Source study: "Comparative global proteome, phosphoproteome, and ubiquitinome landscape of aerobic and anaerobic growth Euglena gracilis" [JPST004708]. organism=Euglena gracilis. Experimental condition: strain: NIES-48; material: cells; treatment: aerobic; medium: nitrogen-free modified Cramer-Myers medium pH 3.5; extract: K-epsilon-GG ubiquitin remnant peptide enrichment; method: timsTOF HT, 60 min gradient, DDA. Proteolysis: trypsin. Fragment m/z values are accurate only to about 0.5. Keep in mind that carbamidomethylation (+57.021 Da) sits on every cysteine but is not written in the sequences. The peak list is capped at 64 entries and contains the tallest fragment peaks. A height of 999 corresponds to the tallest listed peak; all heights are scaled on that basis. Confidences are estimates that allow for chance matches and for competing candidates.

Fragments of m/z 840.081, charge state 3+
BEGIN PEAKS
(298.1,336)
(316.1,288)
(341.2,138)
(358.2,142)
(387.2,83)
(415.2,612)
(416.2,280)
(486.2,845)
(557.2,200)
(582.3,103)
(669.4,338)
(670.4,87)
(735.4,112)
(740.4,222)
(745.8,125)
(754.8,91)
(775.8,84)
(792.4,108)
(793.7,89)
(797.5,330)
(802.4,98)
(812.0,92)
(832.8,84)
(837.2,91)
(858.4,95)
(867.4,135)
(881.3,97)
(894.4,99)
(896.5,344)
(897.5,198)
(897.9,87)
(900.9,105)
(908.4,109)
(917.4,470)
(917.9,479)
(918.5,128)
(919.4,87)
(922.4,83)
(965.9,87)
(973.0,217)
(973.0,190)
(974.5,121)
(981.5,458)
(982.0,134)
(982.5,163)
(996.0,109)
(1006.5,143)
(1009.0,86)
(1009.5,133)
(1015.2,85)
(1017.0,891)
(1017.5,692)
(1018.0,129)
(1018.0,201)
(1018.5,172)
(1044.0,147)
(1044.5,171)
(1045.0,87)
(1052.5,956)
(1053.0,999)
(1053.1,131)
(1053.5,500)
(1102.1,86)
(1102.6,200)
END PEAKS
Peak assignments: 1017.5 y10, 867.4 y17²⁺, 917.9 y18²⁺ +T, 981.5 y19²⁺ +Q, 1017.0 y20²⁺ +A, 1053.0 y21²⁺ +A, 1102.1 y22²⁺ +V, 797.5 y23³⁺ +W, 316.1 b2 +[+42.0106]-SW, 415.2 b3 +V, 486.2 b4 +A, 557.2 b5 +A, 965.9 b19²⁺, 298.1 b2-H2O, 387.2 a3
Rank 1: [+42.0106]-SWVAAQTQQGAFALDAADGRIDGK (prob. 90%)
Mods: acetylation on the N-terminus
Monoisotopic mass: 2517.2248 Da
Explained intensity: 44%
Cleavages seen: 9 of 23
Source protein: Cytoskeletal protein (Q39721)